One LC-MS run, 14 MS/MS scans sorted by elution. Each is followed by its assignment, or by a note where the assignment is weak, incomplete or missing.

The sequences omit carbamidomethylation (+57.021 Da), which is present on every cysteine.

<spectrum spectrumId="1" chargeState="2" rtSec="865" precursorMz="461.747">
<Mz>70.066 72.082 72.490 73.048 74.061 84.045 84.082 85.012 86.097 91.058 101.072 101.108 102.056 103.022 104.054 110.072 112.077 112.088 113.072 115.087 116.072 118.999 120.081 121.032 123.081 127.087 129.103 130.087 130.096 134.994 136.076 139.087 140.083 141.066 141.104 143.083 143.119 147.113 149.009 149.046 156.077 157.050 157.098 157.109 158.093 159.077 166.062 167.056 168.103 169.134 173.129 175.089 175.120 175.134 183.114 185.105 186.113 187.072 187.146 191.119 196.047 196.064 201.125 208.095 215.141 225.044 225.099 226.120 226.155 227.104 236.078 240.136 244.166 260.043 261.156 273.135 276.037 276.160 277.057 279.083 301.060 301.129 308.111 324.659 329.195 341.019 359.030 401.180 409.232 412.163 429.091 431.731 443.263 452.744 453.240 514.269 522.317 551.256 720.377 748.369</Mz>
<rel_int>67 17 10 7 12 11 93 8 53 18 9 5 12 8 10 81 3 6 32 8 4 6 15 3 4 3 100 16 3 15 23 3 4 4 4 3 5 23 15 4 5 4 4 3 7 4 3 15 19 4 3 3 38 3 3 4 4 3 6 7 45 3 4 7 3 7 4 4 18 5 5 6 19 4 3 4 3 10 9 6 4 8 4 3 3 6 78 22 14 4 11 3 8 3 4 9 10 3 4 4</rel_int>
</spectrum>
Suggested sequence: none found
Precursor neutral mass: 921.479 Da

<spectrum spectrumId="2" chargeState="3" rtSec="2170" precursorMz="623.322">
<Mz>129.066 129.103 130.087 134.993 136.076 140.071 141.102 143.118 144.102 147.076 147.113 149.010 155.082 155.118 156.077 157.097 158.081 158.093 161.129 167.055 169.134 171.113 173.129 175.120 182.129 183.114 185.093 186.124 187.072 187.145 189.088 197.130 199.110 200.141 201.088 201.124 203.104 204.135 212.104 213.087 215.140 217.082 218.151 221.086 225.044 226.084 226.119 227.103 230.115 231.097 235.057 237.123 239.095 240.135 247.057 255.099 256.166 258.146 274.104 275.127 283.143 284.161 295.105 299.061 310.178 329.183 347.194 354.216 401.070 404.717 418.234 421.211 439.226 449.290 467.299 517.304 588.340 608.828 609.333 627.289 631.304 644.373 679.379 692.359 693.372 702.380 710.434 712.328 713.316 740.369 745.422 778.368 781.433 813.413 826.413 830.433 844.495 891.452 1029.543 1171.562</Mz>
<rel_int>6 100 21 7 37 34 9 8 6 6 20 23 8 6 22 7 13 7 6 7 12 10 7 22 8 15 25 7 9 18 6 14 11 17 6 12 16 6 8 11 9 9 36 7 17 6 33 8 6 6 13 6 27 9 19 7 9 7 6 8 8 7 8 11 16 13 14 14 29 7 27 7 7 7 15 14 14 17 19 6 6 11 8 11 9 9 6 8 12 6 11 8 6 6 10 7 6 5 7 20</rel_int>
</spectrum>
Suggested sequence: ETPQKLPEDQNAVAE[Methyl]GK - moderate
Precursor neutral mass: 1866.944 Da
Peak annotations:
y1-H2O: 129.103
y1-NH3: 130.087
y1: 147.113
y2-H2O: 186.124
a2: 203.104
y2: 204.135
b2-H2O: 213.087
b2: 231.097
y3-H2O: 329.183
y3: 347.194
y4: 418.234
y5: 517.304
y6: 588.340
b6-H2O: 679.379
y7: 702.380
y8-NH3: 813.413
y8: 830.433
y11: 1171.562

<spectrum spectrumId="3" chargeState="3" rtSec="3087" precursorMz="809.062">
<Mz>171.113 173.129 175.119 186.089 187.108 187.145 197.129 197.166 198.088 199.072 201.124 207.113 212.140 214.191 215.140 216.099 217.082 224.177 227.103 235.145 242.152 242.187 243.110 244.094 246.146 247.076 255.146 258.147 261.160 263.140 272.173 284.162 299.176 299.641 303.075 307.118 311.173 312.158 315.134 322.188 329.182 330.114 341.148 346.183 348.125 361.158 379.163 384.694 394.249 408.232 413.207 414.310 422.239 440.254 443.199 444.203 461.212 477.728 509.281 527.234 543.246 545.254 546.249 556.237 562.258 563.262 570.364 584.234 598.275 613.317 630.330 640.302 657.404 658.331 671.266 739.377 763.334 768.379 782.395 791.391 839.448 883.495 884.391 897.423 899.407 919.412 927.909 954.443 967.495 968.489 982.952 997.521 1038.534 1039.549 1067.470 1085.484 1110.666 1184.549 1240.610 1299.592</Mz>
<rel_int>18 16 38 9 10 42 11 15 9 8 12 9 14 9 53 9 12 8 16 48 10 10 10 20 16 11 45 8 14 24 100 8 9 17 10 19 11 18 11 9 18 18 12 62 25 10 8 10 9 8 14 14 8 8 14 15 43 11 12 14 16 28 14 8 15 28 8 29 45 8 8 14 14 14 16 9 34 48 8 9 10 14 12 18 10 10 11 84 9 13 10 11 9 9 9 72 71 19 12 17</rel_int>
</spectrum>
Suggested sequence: KISIQSPENQDVMGEGLHDNGR selected as M+1 - very high
Formula: C99H162N32O37S; Backbone bonds with an ion: 15 of 21; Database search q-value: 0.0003; Precursor neutral mass: 2424.164 Da (M+1 peak)
Peak annotations:
y1: 175.119
a2: 214.191
b2-H2O: 224.177
b2: 242.187
internal GEG: 244.094
y5++: 299.641
internal SIQ-H2O: 311.173
internal SIQ: 329.182
internal PEN: 341.148
y3: 346.183
y7++: 384.694
y4-H2O: 443.199
y4: 461.212
y9++: 477.728
y10++: 543.246
b5: 570.364
internal PENQD: 584.234
y5: 598.275
b6: 657.404
y7: 768.379
b8: 883.495
y16++: 884.391
y8: 897.423
y17++: 927.909
y9: 954.443
b9: 997.521
y10-H2O: 1067.470
y10: 1085.484
y11: 1184.549
b11: 1240.610
y12: 1299.592

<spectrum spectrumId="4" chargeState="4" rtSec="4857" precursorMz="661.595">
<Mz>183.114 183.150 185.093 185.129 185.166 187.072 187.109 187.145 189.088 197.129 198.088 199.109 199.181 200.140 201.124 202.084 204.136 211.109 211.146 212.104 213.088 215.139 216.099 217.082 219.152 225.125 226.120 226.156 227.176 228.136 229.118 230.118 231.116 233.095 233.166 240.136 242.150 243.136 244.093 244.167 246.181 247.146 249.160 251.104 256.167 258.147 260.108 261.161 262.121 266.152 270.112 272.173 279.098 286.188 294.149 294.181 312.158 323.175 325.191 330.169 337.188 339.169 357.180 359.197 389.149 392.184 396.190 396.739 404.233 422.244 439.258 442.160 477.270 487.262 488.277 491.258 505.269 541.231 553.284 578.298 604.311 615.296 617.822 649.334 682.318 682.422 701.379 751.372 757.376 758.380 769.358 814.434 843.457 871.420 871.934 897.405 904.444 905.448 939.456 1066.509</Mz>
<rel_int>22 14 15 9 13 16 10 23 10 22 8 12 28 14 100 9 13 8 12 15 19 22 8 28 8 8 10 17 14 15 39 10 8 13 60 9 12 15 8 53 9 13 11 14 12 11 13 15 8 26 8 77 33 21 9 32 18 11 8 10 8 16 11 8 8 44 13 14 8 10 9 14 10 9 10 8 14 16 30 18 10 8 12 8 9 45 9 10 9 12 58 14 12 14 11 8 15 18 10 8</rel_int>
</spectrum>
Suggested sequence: YDLIIKKEDAELQSGGISEMQFK selected as M+1 - high
Formula: C117H188N28O39S; Backbone bonds with an ion: 9 of 22; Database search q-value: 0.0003; Precursor neutral mass: 2642.351 Da (M+1 peak)
Peak annotations:
a2: 251.104
b2: 279.098
y2: 294.181
b3: 392.184
y3-H2O: 404.233
y3: 422.244
a4: 477.270
b4-H2O: 487.262
b4: 505.269
y4: 553.284
y5: 682.318
y6: 769.358
b15-H2O++: 843.457
y8: 939.456

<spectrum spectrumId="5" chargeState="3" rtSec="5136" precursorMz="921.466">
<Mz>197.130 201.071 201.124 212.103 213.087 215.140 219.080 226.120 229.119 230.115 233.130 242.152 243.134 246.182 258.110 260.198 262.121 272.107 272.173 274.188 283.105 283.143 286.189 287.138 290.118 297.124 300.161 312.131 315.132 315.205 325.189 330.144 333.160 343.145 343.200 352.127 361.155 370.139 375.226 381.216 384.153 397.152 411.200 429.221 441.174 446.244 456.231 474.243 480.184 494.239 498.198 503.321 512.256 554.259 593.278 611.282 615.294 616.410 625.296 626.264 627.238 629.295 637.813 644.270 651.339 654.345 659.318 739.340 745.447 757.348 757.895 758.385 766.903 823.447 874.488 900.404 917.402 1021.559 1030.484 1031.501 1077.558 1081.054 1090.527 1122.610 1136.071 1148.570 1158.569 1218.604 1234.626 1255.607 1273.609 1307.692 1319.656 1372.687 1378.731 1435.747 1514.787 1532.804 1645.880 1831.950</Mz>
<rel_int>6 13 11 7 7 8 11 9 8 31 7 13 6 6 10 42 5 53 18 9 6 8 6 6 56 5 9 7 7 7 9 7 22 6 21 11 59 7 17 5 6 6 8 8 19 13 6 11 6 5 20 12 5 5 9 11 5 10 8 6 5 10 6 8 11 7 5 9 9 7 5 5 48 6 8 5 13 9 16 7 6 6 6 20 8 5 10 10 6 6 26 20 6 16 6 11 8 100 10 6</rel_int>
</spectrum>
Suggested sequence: unassigned
Precursor neutral mass: 2761.376 Da

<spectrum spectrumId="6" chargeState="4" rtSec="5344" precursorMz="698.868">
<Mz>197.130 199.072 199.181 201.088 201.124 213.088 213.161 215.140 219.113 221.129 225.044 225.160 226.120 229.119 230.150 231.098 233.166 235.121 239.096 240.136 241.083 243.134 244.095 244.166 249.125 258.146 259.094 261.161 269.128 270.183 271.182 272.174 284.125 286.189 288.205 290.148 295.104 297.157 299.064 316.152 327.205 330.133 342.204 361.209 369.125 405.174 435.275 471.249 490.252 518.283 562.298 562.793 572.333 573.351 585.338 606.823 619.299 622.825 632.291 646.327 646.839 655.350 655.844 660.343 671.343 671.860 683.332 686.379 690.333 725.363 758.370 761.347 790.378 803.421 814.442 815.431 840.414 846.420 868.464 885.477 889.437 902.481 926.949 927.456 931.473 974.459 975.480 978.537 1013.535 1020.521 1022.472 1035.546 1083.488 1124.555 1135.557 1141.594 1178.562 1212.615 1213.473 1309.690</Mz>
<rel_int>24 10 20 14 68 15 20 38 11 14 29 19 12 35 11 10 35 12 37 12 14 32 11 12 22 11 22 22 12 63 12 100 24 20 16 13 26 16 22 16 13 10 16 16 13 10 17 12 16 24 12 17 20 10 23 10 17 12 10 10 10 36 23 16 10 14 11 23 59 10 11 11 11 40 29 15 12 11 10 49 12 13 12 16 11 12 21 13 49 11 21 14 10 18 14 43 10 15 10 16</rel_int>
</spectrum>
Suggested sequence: GIVIEEIGKWENNPAQQAQNHFLR selected as M+1 - very high
Formula: C124H191N37O37; Backbone bonds with an ion: 12 of 23; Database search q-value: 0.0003; Taxon: Kuenenia stuttgartiensis; Precursor neutral mass: 2791.443 Da (M+1 peak)
Peak annotations:
b3: 270.183
y2-NH3: 271.182
y2: 288.205
internal PAQ: 297.157
internal VIE: 342.204
y3: 435.275
internal VIEE: 471.249
y9-NH3++: 562.793
y4: 572.333
y10++: 606.823
y11-NH3++: 646.839
y11++: 655.350
y5: 686.379
y6: 814.442
y7-NH3: 868.464
y7: 885.477
y15++: 926.949
y15++ M+1: 927.456
y8: 1013.535
y9-NH3: 1124.555
y9: 1141.594
y10: 1212.615
y11: 1309.690

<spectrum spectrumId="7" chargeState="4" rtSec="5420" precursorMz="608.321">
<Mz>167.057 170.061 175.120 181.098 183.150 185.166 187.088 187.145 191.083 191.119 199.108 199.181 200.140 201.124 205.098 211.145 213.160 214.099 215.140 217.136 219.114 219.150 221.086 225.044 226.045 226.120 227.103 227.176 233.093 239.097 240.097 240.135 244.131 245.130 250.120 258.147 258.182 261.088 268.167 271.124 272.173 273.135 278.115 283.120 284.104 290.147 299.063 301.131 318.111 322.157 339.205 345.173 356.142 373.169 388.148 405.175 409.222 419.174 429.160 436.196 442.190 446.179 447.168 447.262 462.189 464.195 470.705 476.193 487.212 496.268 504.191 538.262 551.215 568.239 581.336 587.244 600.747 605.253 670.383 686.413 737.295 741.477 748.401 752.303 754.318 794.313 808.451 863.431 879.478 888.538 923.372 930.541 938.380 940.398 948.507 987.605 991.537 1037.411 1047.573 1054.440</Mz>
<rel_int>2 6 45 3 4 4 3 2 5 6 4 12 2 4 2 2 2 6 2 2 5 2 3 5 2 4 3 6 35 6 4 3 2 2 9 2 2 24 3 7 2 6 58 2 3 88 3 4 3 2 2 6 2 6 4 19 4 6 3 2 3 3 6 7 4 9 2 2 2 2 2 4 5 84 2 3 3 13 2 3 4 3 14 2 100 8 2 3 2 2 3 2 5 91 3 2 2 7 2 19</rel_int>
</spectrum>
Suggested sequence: VLVHMLDASVFPEKDPLEAYR selected as M+1 - moderate
Precursor neutral mass: 2429.255 Da (M+1 peak)
Peak annotations:
y1: 175.120
a2: 185.166
b2: 213.160
y3: 409.222
y8++: 496.268
y4: 538.262
y6: 748.401
b7: 808.451
y7: 863.431
b8: 879.478
b9-H2O: 948.507
y8: 991.537
b10-H2O: 1047.573

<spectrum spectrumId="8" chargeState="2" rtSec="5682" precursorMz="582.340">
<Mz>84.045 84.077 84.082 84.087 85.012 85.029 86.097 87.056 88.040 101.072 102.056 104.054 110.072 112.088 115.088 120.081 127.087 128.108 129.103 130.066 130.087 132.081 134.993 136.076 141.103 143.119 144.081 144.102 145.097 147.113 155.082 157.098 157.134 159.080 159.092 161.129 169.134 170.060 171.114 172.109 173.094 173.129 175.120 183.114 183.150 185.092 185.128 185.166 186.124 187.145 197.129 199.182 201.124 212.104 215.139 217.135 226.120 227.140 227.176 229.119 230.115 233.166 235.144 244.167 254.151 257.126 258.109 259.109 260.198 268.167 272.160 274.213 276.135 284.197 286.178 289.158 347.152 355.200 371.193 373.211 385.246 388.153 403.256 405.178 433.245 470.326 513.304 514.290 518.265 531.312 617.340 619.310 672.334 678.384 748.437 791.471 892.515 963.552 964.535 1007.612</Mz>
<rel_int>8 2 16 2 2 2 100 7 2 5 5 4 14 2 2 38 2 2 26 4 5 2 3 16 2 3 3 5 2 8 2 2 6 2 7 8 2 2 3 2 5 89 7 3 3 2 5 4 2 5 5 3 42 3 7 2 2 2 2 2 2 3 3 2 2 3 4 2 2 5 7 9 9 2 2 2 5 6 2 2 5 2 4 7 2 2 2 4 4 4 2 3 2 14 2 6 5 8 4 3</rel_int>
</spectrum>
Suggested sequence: SLATIFQE[Methyl]IK - high
Formula: C54H90N12O16; Backbone bonds with an ion: 8 of 9; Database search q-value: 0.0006; Taxon: Kuenenia stuttgartiensis; Precursor neutral mass: 1162.665 Da
Peak annotations:
imm(Q-NH3): 84.045
imm(K-NH3): 84.082
imm(L/I): 86.097
imm(Q): 101.072
imm(F): 120.081
y1-H2O: 129.103
y1-NH3: 130.087
internal AT-CO: 145.097
y1: 147.113
internal AT-H2O: 155.082
internal LA-CO: 157.134
internal AT: 173.094
a2: 173.129
b2-H2O: 183.114
internal LA: 185.128
internal TI-CO: 187.145
internal TI-H2O: 197.129
b2: 201.124
internal TI: 215.139
a3: 244.167
b3-H2O: 254.151
y2: 260.198
internal LAT-H2O: 268.167
b3: 272.160
internal FQ: 276.135
internal LAT: 286.178
b4-H2O: 355.200
b4: 373.211
y3-H2O: 385.246
y3: 403.256
internal ATIF: 433.245
y4-H2O: 513.304
y4-NH3: 514.290
y4: 531.312
y5: 678.384
y6: 791.471
y7: 892.515
y8: 963.552

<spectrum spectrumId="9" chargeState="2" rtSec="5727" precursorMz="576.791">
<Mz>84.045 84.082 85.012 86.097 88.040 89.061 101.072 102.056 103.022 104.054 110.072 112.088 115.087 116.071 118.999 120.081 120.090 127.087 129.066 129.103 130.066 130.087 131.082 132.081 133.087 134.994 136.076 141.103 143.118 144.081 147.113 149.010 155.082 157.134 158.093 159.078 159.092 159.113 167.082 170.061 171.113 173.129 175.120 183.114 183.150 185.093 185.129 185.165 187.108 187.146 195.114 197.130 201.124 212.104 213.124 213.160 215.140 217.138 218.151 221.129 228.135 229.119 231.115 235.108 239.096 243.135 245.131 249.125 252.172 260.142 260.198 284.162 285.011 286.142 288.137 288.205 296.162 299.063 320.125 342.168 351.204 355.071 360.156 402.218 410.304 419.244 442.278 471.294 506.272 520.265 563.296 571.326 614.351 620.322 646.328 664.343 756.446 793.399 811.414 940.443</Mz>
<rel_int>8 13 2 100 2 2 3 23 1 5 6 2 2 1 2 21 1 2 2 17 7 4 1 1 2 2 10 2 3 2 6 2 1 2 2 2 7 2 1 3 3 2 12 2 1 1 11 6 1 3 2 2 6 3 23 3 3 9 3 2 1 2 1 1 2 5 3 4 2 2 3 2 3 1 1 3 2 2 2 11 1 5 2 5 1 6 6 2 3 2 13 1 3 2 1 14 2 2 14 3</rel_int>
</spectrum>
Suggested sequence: [Formyl]-ALEFTGSPFR - high
Formula: C53H77N13O16; Backbone bonds with an ion: 7 of 9; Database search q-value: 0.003; Precursor neutral mass: 1151.567 Da
Peak annotations:
imm(E-H2O): 84.045
imm(L/I): 86.097
imm(E): 102.056
imm(R-NH3): 112.088
imm(F): 120.081
internal TG-CO: 131.082
y1-NH3: 158.093
internal TG: 159.078
internal SP-H2O: 167.082
y1: 175.120
internal SP: 185.093
a2: 185.129
b2-H2O: 195.114
b2: 213.124
internal LE-CO: 215.140
internal FT-CO: 221.129
internal FT-H2O: 231.115
internal LE: 243.135
internal PF: 245.131
internal FT: 249.125
b3: 342.168
y3-NH3: 402.218
y3: 419.244
y4: 506.272
y5: 563.296
y6-H2O: 646.328
y6: 664.343
y7-H2O: 793.399
y7: 811.414

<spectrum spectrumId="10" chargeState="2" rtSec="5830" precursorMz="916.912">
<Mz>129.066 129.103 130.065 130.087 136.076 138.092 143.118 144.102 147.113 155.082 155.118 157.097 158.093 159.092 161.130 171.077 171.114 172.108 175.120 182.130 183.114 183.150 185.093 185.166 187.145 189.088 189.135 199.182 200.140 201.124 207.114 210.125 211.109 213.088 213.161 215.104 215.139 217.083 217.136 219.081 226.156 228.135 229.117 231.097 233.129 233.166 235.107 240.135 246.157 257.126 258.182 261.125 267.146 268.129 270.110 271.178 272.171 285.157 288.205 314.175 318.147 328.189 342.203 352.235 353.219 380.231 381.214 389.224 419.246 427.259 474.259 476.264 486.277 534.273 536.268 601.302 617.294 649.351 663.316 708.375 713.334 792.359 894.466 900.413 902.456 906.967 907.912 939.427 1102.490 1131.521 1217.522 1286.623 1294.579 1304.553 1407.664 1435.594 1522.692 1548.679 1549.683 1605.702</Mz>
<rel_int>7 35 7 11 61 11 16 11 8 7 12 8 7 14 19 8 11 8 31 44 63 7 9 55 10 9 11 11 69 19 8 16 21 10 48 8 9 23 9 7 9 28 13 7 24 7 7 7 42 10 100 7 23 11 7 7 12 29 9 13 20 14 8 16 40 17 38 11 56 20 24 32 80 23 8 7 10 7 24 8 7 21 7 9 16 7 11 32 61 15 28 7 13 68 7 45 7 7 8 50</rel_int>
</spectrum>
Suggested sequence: QVGLMSDYFEEDMVR[Methyl] - moderate
Precursor neutral mass: 1831.809 Da
Peak annotations:
imm(Y): 136.076
y1-NH3: 172.108
y1: 189.135
a2: 200.140
b2-H2O: 210.125
b2-NH3: 211.109
b2: 228.135
b3-H2O: 267.146
b3-NH3: 268.129
y2-NH3: 271.178
b3: 285.157
y2: 288.205
b4-H2O: 380.231
b4-NH3: 381.214
y3: 419.246
y4: 534.273
y5: 663.316
b7-H2O: 713.334
y6: 792.359
precursor-H2O++: 907.912
y7: 939.427
y8: 1102.490
y9: 1217.522
y10: 1304.553
y11: 1435.594
y12: 1548.679
y12 M+1: 1549.683
y13: 1605.702

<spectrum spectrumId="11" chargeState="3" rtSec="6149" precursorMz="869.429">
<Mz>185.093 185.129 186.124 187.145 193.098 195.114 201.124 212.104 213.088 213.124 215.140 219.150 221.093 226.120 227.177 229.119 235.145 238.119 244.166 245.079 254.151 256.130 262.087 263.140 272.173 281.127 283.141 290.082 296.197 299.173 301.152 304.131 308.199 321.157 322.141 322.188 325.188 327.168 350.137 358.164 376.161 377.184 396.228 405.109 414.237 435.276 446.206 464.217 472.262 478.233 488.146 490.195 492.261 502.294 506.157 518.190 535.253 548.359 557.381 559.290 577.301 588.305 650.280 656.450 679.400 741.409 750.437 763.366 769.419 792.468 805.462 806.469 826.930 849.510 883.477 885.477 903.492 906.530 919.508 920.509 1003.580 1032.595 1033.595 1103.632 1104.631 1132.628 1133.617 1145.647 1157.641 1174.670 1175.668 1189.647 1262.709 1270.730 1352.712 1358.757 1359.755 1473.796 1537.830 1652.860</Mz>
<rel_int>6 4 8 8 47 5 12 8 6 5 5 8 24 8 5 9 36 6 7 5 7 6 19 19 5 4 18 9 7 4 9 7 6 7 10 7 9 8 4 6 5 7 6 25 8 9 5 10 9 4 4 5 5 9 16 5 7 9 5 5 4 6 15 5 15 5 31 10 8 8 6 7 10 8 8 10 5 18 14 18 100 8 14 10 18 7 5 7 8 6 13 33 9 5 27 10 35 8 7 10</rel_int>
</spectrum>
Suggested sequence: GYTCEDILN[Deamidated]GKYGEPGVAMLLFR selected as M+2 - high
Formula: C116H178N28O36S2; Backbone bonds with an ion: 16 of 22; Taxon: Kuenenia stuttgartiensis; Precursor neutral mass: 2605.265 Da (M+2 peak)
Peak annotations:
a2: 193.098
b2: 221.093
internal PGV: 254.151
internal N[Deamidated]GK: 301.152
b3-H2O: 304.131
b3: 322.141
y2: 322.188
internal PGVA: 325.188
internal YGE: 350.137
internal EDI: 358.164
internal CED: 405.109
internal LN[Deamidated]GK: 414.237
y3: 435.276
internal N[Deamidated]GKY: 464.217
internal KYGE: 478.233
y9++: 502.294
internal TCED: 506.157
y4: 548.359
y5: 679.400
y6: 750.437
y14++: 769.419
y15++: 826.930
y7: 849.510
y16++: 883.477
y8: 906.530
y9: 1003.580
y10: 1132.628
y11: 1189.647
y12: 1352.712
y14: 1537.830
y15: 1652.860

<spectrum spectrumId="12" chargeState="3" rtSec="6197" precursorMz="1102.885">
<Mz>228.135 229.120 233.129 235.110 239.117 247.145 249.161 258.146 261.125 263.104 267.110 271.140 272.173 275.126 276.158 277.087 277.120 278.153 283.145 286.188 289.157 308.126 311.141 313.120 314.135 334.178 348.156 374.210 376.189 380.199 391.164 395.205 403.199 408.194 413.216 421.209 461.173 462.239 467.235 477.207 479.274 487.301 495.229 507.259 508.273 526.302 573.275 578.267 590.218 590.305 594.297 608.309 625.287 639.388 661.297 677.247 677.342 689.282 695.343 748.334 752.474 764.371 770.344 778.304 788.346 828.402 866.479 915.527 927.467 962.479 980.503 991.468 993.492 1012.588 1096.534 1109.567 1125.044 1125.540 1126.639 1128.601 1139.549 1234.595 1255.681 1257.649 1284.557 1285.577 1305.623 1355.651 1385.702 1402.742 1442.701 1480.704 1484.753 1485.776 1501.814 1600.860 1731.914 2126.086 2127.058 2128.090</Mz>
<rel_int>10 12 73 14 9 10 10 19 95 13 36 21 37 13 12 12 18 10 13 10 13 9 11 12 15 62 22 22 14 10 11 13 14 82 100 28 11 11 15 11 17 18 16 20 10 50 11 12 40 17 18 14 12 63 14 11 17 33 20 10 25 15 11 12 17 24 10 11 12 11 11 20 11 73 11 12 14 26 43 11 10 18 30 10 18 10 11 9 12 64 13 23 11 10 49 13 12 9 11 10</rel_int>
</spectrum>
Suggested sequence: GYLSPYFVTSPDTM[Oxidation]EVVFENPYILIHEK selected as M+2 - very high
Formula: C155H226N32O46S; Backbone bonds with an ion: 16 of 27; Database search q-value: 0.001; Taxon: Kuenenia stuttgartiensis; Precursor neutral mass: 3305.633 Da (M+2 peak)
Peak annotations:
y2-H2O: 258.146
y2: 276.158
internal PDT: 314.135
b3: 334.178
internal SPY: 348.156
internal PYI: 374.210
internal VFE: 376.189
internal FEN: 391.164
y3-H2O: 395.205
b4-H2O: 403.199
internal PYF: 408.194
y3: 413.216
b4: 421.209
internal PDTM[Oxidation]: 461.173
internal TM[Oxidation]EV: 477.207
internal SPYF: 495.229
y4: 526.302
internal PDTM[Oxidation]E: 590.218
internal PYFVT: 608.309
y5: 639.388
internal PDTM[Oxidation]EV: 689.282
internal PYFVTS: 695.343
y6: 752.474
b7: 828.402
y7: 915.527
b8: 927.467
y16-H2O++: 980.503
y8: 1012.588
precursor-NH3+++: 1096.534
y9: 1126.639
y10: 1255.681
y11-NH3: 1385.702
y11: 1402.742
y24++: 1442.701
y12: 1501.814
y13: 1600.860
y18-CH4SO: 2126.086

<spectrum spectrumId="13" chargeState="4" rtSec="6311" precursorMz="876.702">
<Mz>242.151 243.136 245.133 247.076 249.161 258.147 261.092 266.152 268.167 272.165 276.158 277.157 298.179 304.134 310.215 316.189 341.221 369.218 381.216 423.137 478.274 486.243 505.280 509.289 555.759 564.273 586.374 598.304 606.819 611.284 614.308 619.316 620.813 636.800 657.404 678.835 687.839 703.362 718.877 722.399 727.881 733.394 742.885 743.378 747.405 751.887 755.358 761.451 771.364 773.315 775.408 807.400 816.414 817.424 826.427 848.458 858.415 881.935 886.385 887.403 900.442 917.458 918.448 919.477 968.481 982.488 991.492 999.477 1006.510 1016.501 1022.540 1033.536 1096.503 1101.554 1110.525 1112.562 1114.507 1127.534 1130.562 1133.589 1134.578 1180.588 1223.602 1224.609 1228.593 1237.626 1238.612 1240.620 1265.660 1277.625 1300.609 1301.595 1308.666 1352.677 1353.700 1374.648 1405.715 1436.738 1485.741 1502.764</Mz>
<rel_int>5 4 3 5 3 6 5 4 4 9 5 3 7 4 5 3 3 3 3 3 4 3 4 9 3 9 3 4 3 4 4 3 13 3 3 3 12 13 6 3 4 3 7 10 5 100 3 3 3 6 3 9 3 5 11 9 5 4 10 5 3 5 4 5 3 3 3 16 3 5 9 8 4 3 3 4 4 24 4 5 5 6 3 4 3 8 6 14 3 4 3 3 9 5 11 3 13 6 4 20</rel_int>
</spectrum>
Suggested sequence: DMFQNHLLQLLTLTAMEPPAGFNATSLRDEK selected as M+2 - very high
Formula: C154H245N41O48S2; Backbone bonds with an ion: 20 of 30; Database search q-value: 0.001; Taxon: Kuenenia stuttgartiensis; Precursor neutral mass: 3502.779 Da (M+2 peak)
Peak annotations:
internal LQ: 242.151
b2: 247.076
y2-H2O: 258.147
internal ME: 261.092
internal PPA: 266.152
y2: 276.158
internal TLT-H2O: 298.179
internal TAM: 304.134
internal TLT: 316.189
b9-NH3++: 555.759
b9++: 564.273
y11++: 619.316
b10++: 620.813
y13++: 703.362
b12-H2O++: 718.877
b12++: 727.881
y14-H2O++: 742.885
y14-NH3++: 743.378
y6: 747.405
y14++: 751.887
b6: 773.315
b13-H2O++: 775.408
y15-H2O++: 807.400
y15++: 816.414
b14-NH3++: 826.427
y7: 848.458
y16++: 881.935
b7: 886.385
y17++: 917.458
b17-H2O++: 991.492
b8: 999.477
y9-NH3: 1016.501
y9: 1033.536
b9: 1127.534
y10: 1180.588
b10-NH3: 1223.602
b10-NH3 M+1: 1224.609
y11: 1237.626
b10: 1240.620
y12: 1308.666
b11: 1353.700
y13: 1405.715
b12-H2O: 1436.738
y14-NH3: 1485.741
y14: 1502.764

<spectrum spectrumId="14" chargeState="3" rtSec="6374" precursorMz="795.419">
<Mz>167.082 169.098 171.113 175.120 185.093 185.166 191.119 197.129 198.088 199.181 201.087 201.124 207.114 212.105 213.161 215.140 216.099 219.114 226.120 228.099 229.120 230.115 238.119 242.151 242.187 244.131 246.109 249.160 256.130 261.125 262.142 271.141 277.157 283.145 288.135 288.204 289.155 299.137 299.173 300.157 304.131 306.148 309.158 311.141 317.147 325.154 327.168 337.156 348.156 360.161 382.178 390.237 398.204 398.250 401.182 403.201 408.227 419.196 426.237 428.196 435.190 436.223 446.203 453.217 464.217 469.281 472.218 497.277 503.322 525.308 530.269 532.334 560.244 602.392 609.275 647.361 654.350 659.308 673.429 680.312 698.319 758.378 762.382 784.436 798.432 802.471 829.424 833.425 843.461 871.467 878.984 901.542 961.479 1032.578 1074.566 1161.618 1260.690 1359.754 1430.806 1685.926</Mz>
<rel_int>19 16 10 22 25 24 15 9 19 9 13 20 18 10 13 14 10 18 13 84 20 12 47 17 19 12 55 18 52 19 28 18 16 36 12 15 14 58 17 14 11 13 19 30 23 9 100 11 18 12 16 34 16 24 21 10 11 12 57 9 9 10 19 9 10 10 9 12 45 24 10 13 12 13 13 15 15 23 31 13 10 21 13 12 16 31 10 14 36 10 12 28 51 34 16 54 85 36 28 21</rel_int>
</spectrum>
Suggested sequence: TGSAFYAPSAAVVEMVEAVLKDK selected as M+1 - very high
Formula: C107H171N25O34S; Backbone bonds with an ion: 17 of 22; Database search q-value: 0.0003; Taxon: Kuenenia stuttgartiensis; Precursor neutral mass: 2383.235 Da (M+1 peak)
Peak annotations:
internal GSA-H2O: 198.088
internal SAA-H2O: 212.105
internal GSA: 216.099
b3-H2O: 228.099
internal SAA: 230.115
internal APS-H2O: 238.119
internal AAV: 242.151
y2-H2O: 244.131
b3: 246.109
internal APS: 256.130
y2: 262.142
internal SAF-H2O: 288.135
a4: 289.155
b4-H2O: 299.137
internal VEA: 300.157
internal SAF: 306.148
b4: 317.147
internal APSA: 327.168
internal VEM: 360.161
internal AFY: 382.178
y3: 390.237
internal YAPS: 419.196
internal PSAAV: 426.237
a5: 436.223
b5-H2O: 446.203
internal AFYA: 453.217
b5: 464.217
y4: 503.322
internal PSAAVV: 525.308
y5: 602.392
b6-H2O: 609.275
y6: 673.429
b7-H2O: 680.312
b7: 698.319
y7: 802.471
y16++: 843.461
y17++: 878.984
y8: 901.542
y9: 1032.578
y10: 1161.618
y11: 1260.690
y12: 1359.754
y13: 1430.806
y16: 1685.926

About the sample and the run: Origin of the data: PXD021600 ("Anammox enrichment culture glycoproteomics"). The study's record names Candidatus Kuenenia stuttgartensis and Candidatus Brocadia sapporoensis. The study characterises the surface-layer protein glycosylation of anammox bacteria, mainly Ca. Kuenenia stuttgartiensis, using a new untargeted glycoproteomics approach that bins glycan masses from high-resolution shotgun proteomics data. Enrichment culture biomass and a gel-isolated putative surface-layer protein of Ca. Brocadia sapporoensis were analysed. Proteolysis was carried out with trypsin. Spectra were recorded on Q Exactive using HCD fragmentation.